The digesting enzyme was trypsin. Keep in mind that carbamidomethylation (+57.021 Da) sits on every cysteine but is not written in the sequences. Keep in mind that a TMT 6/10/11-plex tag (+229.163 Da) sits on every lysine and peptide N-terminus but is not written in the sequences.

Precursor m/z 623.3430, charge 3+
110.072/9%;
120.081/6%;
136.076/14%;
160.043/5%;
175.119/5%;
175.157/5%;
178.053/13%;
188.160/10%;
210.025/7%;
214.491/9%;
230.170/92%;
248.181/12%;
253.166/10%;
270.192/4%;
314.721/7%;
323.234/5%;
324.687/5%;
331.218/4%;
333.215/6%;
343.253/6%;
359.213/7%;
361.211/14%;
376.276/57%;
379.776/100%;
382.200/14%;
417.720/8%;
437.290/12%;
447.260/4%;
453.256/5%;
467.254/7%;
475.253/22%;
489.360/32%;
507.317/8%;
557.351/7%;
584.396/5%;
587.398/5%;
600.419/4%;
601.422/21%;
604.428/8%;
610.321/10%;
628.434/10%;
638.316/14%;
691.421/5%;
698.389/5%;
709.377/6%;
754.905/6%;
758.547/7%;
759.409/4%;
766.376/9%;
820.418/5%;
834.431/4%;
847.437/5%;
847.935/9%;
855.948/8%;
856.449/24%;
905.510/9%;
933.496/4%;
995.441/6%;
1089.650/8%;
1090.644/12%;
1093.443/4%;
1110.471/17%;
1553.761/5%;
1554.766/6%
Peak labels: 136.08 [imm. Y], 230.17 [cleaved tag], 270.19 [int LR], 314.72 [y3-NH3++], 323.23 [y3++], 333.22 [a1], 361.21 [b1], 376.28 [y1], 379.78 [y4++], 437.29 [y5++], 447.26 [a2], 475.25 [b2], 489.36 [y2], 610.32 [a3], 628.43 [y3-NH3], 638.32 [b3], 758.55 [y4], 766.38 [b4], 995.44 [b6], 1093.44 [b7-NH3], 1110.47 [b7]
Best candidate: MNYQNDDLRIK (confident, 99%)
Cleavages seen: 9 of 10; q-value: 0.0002; Observed mass: 1867.007 Da; Order not shown by the fragments: N5-D6